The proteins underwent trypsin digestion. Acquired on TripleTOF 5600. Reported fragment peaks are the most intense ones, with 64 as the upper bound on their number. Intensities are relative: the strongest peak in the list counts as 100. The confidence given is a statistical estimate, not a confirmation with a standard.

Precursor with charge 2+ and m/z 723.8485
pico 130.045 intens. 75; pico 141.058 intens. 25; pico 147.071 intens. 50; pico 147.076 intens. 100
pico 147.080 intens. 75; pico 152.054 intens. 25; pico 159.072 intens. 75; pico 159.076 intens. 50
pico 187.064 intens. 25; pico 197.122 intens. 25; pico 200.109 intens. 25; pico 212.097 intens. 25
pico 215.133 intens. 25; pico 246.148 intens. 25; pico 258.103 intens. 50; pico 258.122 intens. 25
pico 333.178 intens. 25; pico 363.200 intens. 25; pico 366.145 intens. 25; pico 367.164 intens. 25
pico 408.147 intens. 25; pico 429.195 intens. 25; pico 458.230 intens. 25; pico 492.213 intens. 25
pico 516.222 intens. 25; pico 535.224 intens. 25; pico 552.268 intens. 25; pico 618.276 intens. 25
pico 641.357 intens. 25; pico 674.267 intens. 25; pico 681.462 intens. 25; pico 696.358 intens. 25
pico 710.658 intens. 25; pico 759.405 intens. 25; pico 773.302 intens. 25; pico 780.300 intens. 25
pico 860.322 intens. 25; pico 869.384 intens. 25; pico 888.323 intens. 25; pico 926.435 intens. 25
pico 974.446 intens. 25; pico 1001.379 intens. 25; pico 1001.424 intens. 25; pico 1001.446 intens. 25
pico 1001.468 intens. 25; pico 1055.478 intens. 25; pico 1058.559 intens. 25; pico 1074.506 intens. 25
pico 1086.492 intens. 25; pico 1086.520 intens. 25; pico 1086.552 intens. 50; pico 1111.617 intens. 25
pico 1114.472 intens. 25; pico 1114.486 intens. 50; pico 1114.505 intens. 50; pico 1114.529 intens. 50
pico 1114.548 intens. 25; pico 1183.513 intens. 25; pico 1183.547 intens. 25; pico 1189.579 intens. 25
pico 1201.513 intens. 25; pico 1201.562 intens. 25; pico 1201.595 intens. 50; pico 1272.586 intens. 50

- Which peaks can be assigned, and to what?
  y1 at 147.08, a2 at 159.08, y2 at 246.15, b3 at 258.10, y3 at 333.18, b9-H2O^2 at 492.21, b8 at 888.32, b9 at 1001.42, b10 at 1114.51, b11-H2O at 1183.51, y10 at 1189.58, b11 at 1201.51

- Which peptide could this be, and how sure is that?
  DAADDEDRLISVQ
Est. probability: 0.95

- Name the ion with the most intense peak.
  The identity of the m/z 147.076 peak is y1: the last residue (Q), charge 1+.

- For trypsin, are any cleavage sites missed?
  1 found, after R8.

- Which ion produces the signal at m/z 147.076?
  m/z 147.076 is y1: the last residue (Q), charge 1+.

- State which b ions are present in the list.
  b3, b8, b9, b10 and b11.